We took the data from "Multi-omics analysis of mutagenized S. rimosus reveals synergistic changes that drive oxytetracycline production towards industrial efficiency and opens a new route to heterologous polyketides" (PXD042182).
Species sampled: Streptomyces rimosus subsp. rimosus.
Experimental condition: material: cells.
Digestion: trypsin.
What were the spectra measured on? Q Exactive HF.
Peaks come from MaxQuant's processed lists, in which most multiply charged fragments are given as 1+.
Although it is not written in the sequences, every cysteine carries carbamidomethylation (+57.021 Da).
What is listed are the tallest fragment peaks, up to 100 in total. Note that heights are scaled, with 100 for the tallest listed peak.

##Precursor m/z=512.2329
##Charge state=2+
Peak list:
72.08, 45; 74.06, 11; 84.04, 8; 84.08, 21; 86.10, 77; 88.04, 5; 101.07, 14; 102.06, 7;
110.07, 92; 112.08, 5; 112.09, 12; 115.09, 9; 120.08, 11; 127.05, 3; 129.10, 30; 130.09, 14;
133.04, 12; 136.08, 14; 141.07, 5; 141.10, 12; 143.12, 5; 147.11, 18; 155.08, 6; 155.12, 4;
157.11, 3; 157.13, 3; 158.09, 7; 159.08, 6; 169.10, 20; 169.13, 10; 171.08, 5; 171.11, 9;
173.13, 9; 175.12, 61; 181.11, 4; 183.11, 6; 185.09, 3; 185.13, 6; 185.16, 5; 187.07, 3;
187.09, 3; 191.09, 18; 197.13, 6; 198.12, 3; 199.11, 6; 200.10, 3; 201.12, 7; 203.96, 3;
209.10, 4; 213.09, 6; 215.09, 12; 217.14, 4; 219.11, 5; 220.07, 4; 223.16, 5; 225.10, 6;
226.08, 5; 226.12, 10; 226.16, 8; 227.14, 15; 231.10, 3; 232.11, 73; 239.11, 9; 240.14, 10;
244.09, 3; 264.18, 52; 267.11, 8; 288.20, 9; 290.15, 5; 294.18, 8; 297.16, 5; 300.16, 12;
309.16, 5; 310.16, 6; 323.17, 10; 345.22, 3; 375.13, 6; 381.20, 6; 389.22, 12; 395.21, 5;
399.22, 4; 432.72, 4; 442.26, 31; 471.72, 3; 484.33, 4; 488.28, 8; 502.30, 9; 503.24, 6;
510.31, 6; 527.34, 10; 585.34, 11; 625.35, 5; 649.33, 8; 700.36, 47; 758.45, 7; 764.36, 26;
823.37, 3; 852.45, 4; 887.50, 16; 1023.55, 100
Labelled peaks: [(72.08, "V immonium"), (86.10, "L/I immonium"), (88.04, "D immonium"), (112.09, "R-NH3 immonium"), (133.04, "a(1)"), (157.11, "y(1)-H2O"), (158.09, "y(1)-NH3"), (175.12, "y(1)"), (232.11, "a(2)"), (290.15, "y(2)"), (375.13, "b(3)"), (389.22, "y(3)"), (502.30, "y(4)"), (585.34, "y(5)-CH4SO"), (649.33, "y(5)"), (700.36, "y(6)-CH4SO"), (764.36, "y(6)")]
Peptide: CVDM(ox)IVDR [99%]
Formula: C40H70N12O15S2; Theoretical neutral mass: 1022.4525 Da; Precursor mass error: -1.2 ppm; Matched intensity: 32%; Bond coverage: 6 of 7; Source protein: Elongation factor G (fusA1, A0ABY3Z3I9); Taxon: Streptomyces rimosus; Neutral mass: 1022.451 Da; Stretches of unproven order: C1-V2